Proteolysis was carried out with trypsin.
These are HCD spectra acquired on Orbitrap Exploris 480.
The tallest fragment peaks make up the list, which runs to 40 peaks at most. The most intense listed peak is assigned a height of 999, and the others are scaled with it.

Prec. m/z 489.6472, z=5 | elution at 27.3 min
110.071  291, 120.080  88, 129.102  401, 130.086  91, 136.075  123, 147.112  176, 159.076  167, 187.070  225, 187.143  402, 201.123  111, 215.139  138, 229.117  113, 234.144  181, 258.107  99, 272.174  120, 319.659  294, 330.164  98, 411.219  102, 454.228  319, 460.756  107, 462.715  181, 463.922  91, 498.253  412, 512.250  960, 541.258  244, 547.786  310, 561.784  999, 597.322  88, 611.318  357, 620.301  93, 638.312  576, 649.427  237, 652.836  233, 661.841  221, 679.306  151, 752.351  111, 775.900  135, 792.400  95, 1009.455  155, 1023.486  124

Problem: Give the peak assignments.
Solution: 147.112 (y1 +K), 234.144 (y2 +S), 454.228 (y4 +GY), 541.258 (y5 +S), 638.312 (y6 +P), 319.659 (y6++), 752.351 (y7 +N), 1009.455 (y10 +DAA), 462.715 (b8++), 1023.486 (b9 +V), 512.250 (b9++), 561.784 (b10++ +V), 611.318 (b11++ +V), 661.841 (b12++ +T), 775.900 (b14++ +ID), 129.102 (y1-H2O), 130.086 (y1-NH3), 620.301 (y6-H2O), 652.836 (b12-H2O++), 159.076 (internal-EG-CO), 187.070 (internal-EG), 187.143 (internal-TI-CO), 201.123 (internal-VT), 215.139 (internal-TI), 229.117 (internal-ID), 258.107 (internal-DAA), 330.164 (internal-TID), 110.071 (H immonium), 136.075 (Y immonium)

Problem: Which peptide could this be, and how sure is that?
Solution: SDKHRNEGVVVTIDAANPSGYSK, 99%

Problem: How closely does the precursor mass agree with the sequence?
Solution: The computed m/z is 489.6491; the error is therefore -3.9 ppm.

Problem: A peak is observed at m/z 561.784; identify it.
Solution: m/z: 561.784 | Ion: b10++ | Description: the first 10 residues (SDKHRNEGVV), charge 2+